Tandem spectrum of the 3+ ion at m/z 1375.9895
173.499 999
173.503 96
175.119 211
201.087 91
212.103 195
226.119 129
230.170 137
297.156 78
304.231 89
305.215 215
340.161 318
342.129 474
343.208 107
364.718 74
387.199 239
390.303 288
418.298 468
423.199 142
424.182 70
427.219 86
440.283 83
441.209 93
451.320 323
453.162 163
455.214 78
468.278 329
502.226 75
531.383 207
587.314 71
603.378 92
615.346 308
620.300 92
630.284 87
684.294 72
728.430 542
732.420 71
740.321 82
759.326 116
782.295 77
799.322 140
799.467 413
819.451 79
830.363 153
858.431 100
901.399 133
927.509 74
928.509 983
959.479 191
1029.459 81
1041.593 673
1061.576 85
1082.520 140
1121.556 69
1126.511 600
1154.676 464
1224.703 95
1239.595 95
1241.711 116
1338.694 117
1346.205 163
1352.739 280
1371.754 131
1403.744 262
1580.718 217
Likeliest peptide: (+304.21)-YFLAELLSEPNQTENDALEPEDLPQAAEQDEM(+15.99)R [probable]
PTMs: a TMTpro tag on the N-terminus and oxidation on M32
Formula: C171[13C]7H274N42[15N]2O66S
Backbone bonds with an ion: 9 of 32
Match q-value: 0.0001
From protein: Somatostatin (Sst, P60042)
Location: 51-83
Peak annotations: y1 +R at 175.119, b1 +(+304.21)-Y at 468.278, b2 +F at 615.346, b3 +L at 728.430, b4 +A at 799.467, b5 +E at 928.509, b6 +L at 1041.593, b7 +L at 1154.676, b8 +S at 1241.711, y3-CH4SO at 387.199, y4-CH4SO at 502.226, y5-CH4SO at 630.284, y6-CH4SO at 759.326, y7-CH4SO at 830.363, y8-CH4SO at 901.399, y9-CH4SO at 1029.459, y10-CH4SO at 1126.511, y11-CH4SO at 1239.595, y14-CH4SO at 1580.718, b9-H2O at 1352.739, a1 at 440.283, int. PQA at 297.156, int. PNQ at 340.161, int. PED at 342.129, int. LSEP at 427.219, int. PNQT at 441.209, int. PEDL at 455.214, int. PNQTEN at 684.294, cleaved tag at 305.215

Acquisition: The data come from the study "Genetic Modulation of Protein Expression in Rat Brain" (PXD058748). Taxonomy: Rattus norvegicus. Sample details: material: whole brain. Peptides were generated by digestion with trypsin. Setup: Orbitrap Fusion, HCD.